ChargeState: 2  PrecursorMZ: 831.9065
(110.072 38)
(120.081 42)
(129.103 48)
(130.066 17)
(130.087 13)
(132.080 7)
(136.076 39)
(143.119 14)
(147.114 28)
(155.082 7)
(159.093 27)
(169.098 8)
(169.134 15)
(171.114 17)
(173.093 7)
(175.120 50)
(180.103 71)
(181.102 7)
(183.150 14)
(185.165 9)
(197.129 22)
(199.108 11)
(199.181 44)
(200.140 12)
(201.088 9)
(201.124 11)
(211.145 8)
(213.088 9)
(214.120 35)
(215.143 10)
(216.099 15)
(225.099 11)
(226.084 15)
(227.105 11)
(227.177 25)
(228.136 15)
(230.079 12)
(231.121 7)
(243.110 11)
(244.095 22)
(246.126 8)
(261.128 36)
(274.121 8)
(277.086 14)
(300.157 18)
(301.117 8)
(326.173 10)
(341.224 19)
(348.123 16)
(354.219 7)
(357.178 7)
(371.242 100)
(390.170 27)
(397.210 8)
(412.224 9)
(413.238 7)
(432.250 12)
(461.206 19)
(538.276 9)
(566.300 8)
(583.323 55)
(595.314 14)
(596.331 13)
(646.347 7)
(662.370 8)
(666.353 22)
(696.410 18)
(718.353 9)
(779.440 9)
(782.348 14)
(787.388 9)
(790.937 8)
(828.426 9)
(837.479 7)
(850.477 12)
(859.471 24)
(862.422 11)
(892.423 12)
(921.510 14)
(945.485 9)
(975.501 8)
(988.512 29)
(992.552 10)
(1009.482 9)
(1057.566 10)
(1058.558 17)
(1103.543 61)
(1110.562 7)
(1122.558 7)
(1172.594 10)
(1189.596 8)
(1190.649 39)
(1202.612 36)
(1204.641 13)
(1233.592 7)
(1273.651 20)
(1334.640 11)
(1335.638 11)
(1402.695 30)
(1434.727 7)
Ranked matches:
* LM(ox)EAVDEYIPDPVR (prob. 99%)
Monoisotopic mass: 1661.7971 Da; Precursor mass error: +0.8 ppm; Stretches of unproven order: L1-M2, P10-D11, P12-V13
What each peak is: 136.076 Y immonium, 175.120 y1, 197.129 b2-CH4SO, 261.128 b2, 300.157 internal-EAV, 326.173 b3-CH4SO, 348.123 internal-M(ox)EA, 354.219 y3-NH3, 371.242 y3, 390.170 b3, 397.210 b4-CH4SO, 461.206 b4, 566.300 y5-NH3, 583.323 y5, 696.410 y6, 859.471 y7, 988.512 y8, 1103.543 y9, 1202.612 y10, 1273.651 y11, 1402.695 y12

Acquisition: The digestion used trypsin. For these spectra the fragmentation method was HCD.